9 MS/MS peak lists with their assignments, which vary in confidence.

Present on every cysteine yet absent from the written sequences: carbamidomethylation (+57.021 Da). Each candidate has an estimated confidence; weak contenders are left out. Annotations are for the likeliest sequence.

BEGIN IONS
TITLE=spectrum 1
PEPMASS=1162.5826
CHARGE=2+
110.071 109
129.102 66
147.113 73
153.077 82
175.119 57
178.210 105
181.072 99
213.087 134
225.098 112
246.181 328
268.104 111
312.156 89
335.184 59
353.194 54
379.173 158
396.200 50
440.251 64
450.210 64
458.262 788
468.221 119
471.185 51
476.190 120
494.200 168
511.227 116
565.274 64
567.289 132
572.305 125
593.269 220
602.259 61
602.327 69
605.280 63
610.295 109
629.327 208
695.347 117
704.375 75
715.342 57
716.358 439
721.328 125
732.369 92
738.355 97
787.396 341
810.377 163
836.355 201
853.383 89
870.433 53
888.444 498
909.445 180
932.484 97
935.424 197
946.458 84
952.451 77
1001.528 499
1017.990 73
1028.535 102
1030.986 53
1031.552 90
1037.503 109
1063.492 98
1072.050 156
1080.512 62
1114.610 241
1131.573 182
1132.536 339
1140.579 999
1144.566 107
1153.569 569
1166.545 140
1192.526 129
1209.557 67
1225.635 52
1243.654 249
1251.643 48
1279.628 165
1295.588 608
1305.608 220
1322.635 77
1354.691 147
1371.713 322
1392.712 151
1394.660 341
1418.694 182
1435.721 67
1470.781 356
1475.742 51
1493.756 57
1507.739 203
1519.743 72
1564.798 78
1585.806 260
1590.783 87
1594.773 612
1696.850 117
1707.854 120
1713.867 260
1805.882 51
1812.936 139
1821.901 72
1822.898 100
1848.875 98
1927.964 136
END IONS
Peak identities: y1 = 147.113, y2 = 246.181, y4 = 458.262, y5 = 572.305, y6 = 629.327, y7 = 716.358, y8 = 787.396, y9 = 888.444, y10 = 1001.528, y11 = 1114.610, y12 = 1243.654, y13 = 1371.713, y14 = 1470.781, y15 = 1585.806, b10^2 = 605.280, b11 = 1322.635, b12 = 1435.721, y1-H2O = 129.102, y4-H2O = 440.251, y9-H2O = 870.433, y12-H2O = 1225.635, y13-NH3 = 1354.691, y16-H2O = 1696.850, b10-NH3 = 1192.526, b11-NH3 = 1305.608, b12-NH3 = 1418.694, b13-NH3 = 1519.743, b14-NH3 = 1590.783, b17-NH3 = 1848.875, b19-NH3^2 = 1030.986, precursor-NH3^2 = 1153.569, int. PD = 213.087, int. PDV = 312.156, imm(H) = 110.071
Interpretation: (+42.01)-HSKDVQ(+0.98)DVQEILTASGNPDVK picked at isotope +1 (90%)
PTMs: acetylation on the N-terminus and deamidation on Q6 | Calculated monoisotopic mass: 2322.1339 Da | Share of listed intensity explained: 43% | Cleavages seen: 14 of 20

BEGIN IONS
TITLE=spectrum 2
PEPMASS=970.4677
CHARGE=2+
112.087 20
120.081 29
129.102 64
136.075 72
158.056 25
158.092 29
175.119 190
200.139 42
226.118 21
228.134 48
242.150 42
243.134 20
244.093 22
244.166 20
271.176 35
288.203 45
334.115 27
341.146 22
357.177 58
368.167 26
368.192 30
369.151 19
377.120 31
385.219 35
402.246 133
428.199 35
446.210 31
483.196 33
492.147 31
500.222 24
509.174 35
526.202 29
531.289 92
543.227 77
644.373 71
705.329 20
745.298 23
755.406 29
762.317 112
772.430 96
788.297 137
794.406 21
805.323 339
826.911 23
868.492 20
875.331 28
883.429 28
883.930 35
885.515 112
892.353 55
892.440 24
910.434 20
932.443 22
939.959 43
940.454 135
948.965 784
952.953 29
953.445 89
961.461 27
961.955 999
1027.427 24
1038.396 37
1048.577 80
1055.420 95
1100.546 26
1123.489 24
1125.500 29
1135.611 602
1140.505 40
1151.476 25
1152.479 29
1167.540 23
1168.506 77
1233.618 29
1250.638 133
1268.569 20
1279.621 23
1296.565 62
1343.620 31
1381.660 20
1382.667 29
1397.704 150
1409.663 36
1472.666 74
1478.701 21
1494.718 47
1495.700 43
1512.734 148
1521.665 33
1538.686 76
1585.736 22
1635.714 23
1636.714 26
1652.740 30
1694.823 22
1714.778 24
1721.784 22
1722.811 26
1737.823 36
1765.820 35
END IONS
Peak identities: y1 = 175.119, y2 = 288.203, y3 = 402.246, y4 = 531.289, y5 = 644.373, y6 = 772.430, y7 = 885.515, y8 = 1048.577, y9 = 1135.611, y10 = 1250.638, y11 = 1397.704, y12 = 1512.734, y14^2 = 892.440, b3 = 428.199, b4 = 543.227, b6 = 805.323, b7 = 892.353, b8 = 1055.420, b9 = 1168.506, b10 = 1296.565, b11 = 1409.663, b11^2 = 705.329, b12 = 1538.686, b13 = 1652.740, b14 = 1765.820, b14^2 = 883.429, y1-NH3 = 158.092, y2-NH3 = 271.176, y3-NH3 = 385.219, y6-NH3 = 755.406, y7-NH3 = 868.492, y10-NH3 = 1233.618, y12-H2O = 1494.718, y12-NH3 = 1495.700, y14-NH3^2 = 883.930, b4-NH3 = 526.202, b6-NH3 = 788.297, b7-NH3 = 875.331, b8-NH3 = 1038.396, b9-NH3 = 1151.476, b12-NH3 = 1521.665, b13-NH3 = 1635.714, a2 = 244.093, a8 = 1027.427, a9 = 1140.505, a10 = 1268.569, a11 = 1381.660, a14 = 1737.823, precursor-H2O^2 = 961.461, precursor-NH3^2 = 961.955, int. NL-CO = 200.139, int. NL = 228.134, int. IQ = 242.150, int. LE = 243.134, int. LEN = 357.177, imm(R-NH3) = 112.087, imm(F) = 120.081, imm(Y) = 136.075, b9-NH3 13C = 1152.479, a11 13C = 1382.667, b13-NH3 13C = 1636.714
Interpretation: (+42.01)-NN(+0.98)RDFN(+0.98)SYIQLENLR (90%) / (+42.01)-N(+0.98)NRDFN(+0.98)SYIQLENLR (5%)
Too few site-determining ions to place the modification firmly.
PTMs: acetylation on the N-terminus, deamidation on N2 and deamidation on N6 | Calculated monoisotopic mass: 1938.9072 Da | Share of listed intensity explained: 71% | Cleavages seen: 13 of 14

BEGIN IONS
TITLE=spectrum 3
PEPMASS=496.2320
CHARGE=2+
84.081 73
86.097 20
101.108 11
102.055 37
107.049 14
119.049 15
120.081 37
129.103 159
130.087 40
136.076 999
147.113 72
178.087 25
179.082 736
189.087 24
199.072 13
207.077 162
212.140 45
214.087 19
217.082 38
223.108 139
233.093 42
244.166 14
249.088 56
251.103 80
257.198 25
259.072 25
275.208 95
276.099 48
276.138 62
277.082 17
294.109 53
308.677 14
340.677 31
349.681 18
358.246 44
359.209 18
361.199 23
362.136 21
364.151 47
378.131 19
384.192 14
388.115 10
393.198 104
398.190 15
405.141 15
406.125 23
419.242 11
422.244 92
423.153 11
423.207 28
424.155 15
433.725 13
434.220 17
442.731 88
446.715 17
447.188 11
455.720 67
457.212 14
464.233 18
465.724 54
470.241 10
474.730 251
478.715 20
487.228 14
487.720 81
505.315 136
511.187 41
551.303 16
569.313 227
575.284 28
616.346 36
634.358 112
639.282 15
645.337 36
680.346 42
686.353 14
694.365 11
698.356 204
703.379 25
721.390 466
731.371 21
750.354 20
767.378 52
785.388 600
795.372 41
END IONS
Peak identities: y1 = 147.113, y2 = 275.208, y3 = 422.244, y4 = 569.313, y5 = 698.356, y5^2 = 349.681, y6 = 785.388, y6^2 = 393.198, y1-H2O = 129.103, y1-NH3 = 130.087, y2-H2O = 257.198, y3-CH4SO = 358.246, y4-CH4SO = 505.315, y4-H2O = 551.303, y5-CH4SO = 634.358, y5-H2O = 680.346, y5-H2O^2 = 340.677, y6-CH4SO = 721.390, y6-H2O = 767.378, y6-CH4SO^2 = 361.199, y6-H2O^2 = 384.192, a1 = 178.087, int. SE-CO = 189.087, int. SE-H2O = 199.072, int. SE = 217.082, int. M(+15.99)K = 276.138, int. SEF = 364.151, int. FM(+15.99)K = 423.207, int. EFM(+15.99) = 424.155, int. SEFM(+15.99) = 511.187, imm(K-NH3) = 84.081, imm(K) = 101.108, imm(E) = 102.055, imm(F) = 120.081, imm(Y) = 136.076
Interpretation: (+42.01)-YSEFM(+15.99)KK picked at isotope +1 (90%)
PTMs: acetylation on the N-terminus and oxidation on M5 | Calculated monoisotopic mass: 989.4528 Da | Share of listed intensity explained: 61% | Cleavages seen: 6 of 6

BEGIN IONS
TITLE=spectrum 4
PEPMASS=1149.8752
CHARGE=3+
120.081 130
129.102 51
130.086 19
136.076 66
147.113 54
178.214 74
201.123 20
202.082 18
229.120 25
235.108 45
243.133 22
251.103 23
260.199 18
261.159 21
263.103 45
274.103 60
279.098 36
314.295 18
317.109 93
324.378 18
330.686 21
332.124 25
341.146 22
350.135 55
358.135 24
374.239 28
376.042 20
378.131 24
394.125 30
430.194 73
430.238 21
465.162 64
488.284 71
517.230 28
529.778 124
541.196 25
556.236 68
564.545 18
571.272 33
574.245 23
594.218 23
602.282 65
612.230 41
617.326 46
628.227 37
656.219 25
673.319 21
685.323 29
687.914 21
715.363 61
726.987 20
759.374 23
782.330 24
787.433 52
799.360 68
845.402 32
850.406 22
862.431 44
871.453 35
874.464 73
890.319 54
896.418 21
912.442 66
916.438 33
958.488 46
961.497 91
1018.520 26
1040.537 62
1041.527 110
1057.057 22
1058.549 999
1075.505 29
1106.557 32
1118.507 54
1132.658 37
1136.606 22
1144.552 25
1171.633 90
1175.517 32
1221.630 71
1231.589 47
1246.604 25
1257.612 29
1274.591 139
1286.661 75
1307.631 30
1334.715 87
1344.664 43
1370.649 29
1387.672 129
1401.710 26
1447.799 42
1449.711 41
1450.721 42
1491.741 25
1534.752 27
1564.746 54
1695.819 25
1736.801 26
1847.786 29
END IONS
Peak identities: no assignments
Interpretation: unassigned

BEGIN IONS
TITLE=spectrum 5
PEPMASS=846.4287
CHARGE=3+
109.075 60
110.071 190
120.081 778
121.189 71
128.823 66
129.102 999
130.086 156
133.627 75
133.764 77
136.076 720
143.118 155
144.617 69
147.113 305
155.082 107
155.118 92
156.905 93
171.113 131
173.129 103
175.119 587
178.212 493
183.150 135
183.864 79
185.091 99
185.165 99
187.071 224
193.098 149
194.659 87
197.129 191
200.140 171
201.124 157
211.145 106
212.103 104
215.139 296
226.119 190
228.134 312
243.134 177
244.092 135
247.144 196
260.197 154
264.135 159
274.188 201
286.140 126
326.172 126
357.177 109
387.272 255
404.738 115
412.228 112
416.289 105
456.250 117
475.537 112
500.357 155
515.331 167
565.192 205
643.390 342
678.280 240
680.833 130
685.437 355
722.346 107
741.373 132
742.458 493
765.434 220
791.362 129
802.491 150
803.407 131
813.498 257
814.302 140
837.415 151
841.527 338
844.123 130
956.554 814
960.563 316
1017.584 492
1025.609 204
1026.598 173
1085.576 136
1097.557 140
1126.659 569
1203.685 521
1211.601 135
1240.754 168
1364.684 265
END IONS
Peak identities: no assignments
Interpretation: none found

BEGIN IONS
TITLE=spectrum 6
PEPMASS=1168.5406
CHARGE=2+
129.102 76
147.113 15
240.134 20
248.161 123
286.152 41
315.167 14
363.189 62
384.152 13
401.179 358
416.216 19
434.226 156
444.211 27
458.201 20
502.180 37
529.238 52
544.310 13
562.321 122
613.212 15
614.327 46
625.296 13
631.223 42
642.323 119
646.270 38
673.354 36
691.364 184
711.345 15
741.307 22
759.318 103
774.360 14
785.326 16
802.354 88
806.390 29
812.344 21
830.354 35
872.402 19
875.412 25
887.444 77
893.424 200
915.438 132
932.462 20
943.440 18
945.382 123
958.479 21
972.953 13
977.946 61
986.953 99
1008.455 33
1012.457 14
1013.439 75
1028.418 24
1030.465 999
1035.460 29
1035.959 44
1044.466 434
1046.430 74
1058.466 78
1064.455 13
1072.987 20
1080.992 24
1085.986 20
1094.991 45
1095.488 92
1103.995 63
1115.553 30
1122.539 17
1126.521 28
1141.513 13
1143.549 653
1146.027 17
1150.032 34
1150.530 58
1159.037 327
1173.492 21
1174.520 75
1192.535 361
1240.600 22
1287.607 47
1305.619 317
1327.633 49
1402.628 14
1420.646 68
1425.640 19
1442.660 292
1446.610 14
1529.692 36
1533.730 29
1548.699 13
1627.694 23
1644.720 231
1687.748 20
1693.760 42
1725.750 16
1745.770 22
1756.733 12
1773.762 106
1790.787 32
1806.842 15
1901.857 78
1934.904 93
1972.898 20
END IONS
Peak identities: y1 = 147.113, y2 = 248.161, y3 = 363.189, y4 = 434.226, y5 = 562.321, y6 = 691.364, y7 = 806.390, y8 = 893.424, y9 = 1008.455, y10 = 1095.488, y11 = 1192.535, y12 = 1305.619, y13 = 1420.646, y14 = 1533.730, y15 = 1693.760, y16 = 1806.842, y18 = 1934.904, b2 = 286.152, b3 = 401.179, b4 = 458.201, b5 = 529.238, b6 = 642.323, b7 = 802.354, b8 = 915.438, b9 = 1030.465, b10 = 1143.549, b11 = 1240.600, b12 = 1327.633, b13 = 1442.660, b14 = 1529.692, b15 = 1644.720, b16 = 1773.762, b17 = 1901.857, b18 = 1972.898, b18^2 = 986.953, b19^2 = 1044.466, b20^2 = 1094.991, y1-H2O = 129.102, y4-H2O = 416.216, y5-H2O = 544.310, y6-H2O = 673.354, y8-H2O = 875.412, y11-H2O = 1174.520, y12-H2O = 1287.607, y13-H2O = 1402.628, y20-H2O^2 = 1080.992, b3-NH3 = 384.152, b6-NH3 = 625.296, b7-NH3 = 785.326, b9-H2O = 1012.457, b9-NH3 = 1013.439, b10-NH3 = 1126.521, b13-NH3 = 1425.640, b15-NH3 = 1627.694, b16-NH3 = 1756.733, b18-H2O^2 = 977.946, b19-H2O^2 = 1035.460, b19-NH3^2 = 1035.959, b20-H2O^2 = 1085.986, a6 = 614.327, a7 = 774.360, a8 = 887.444, a10 = 1115.553, a16 = 1745.770, precursor-H2O^2 = 1159.037, int. KAD = 315.167, int. DEKA = 444.211, int. PSDSD = 502.180, int. PSDSDE = 631.223
Interpretation: REDGAICIDLPSDSDEKADTK picked at isotope +1 (99%)
PTMs: only the fixed ones | Calculated monoisotopic mass: 2334.0645 Da | Share of listed intensity explained: 88% | Cleavages seen: 19 of 20

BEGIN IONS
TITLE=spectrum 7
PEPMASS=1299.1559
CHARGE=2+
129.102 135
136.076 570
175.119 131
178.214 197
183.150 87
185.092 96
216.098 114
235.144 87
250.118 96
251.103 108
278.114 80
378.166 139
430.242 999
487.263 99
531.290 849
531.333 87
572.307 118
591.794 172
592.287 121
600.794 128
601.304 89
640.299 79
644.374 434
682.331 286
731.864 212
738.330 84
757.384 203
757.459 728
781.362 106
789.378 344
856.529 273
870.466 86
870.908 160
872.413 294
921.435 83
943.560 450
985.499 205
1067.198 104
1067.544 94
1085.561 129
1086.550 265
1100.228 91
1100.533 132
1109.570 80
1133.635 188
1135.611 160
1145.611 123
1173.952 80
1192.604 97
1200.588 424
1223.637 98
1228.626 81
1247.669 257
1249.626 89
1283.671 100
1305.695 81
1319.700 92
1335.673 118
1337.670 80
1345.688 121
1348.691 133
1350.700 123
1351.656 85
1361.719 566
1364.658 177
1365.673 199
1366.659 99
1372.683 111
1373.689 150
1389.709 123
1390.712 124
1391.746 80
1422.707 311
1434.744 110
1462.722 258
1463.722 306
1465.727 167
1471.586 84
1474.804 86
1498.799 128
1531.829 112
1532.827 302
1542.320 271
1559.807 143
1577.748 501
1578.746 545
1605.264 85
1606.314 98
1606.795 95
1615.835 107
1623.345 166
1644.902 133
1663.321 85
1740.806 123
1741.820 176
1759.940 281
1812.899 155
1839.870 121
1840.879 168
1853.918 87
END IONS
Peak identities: no assignments
Interpretation: no confident match

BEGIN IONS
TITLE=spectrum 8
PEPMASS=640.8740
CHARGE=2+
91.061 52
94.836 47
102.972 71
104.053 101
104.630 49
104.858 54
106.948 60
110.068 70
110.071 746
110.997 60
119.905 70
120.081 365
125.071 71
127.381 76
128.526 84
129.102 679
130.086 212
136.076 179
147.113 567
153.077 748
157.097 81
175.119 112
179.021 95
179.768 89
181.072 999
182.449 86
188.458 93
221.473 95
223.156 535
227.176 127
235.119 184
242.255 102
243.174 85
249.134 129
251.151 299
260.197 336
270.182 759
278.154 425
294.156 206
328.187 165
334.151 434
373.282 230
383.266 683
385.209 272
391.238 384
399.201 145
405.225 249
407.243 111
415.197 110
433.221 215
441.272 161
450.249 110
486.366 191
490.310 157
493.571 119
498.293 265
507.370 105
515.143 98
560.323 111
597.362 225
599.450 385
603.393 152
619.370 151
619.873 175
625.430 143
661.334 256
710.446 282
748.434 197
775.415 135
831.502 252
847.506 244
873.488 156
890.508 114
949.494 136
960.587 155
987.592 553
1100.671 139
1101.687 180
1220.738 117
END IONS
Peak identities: y1 = 147.113, y2 = 278.154, y3 = 391.238, y4 = 490.310, y5 = 603.393, y7 = 831.502, y9 = 987.592, y10 = 1100.671, y1-H2O = 129.102, y1-NH3 = 130.086, int. IGV = 270.182, int. VID = 328.187, int. IGVI = 383.266, int. GVID = 385.209, int. VIDL = 441.272, imm(M) = 104.053, imm(H) = 110.071, y10 13C = 1101.687
Interpretation: (+42.01)-HIGVIDLVLMK picked at isotope +1 (90%)
PTMs: acetylation on the N-terminus | Calculated monoisotopic mass: 1278.7370 Da | Share of listed intensity explained: 37% | Cleavages seen: 8 of 10

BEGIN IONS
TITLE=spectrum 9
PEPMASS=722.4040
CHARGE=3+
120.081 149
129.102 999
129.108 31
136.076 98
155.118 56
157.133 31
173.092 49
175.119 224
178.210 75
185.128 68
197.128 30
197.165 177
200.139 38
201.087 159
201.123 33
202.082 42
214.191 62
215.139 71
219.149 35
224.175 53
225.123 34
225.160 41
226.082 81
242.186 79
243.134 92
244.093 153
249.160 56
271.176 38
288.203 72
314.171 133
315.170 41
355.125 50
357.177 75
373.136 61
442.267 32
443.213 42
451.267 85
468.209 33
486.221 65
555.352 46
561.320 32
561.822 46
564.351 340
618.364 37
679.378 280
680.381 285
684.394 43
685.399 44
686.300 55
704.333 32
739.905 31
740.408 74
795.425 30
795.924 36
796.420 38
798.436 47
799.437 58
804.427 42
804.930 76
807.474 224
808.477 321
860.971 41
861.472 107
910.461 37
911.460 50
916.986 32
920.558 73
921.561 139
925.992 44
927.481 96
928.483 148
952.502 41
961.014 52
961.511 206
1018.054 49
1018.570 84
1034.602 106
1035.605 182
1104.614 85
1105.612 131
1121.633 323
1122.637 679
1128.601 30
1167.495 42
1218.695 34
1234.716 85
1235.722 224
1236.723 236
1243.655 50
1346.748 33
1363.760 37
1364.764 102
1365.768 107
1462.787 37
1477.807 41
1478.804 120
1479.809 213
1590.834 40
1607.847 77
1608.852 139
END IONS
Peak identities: no assignments
Interpretation: no reliable match

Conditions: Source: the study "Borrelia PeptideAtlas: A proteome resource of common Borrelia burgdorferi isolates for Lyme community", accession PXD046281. The specimen is from Borreliella burgdorferi.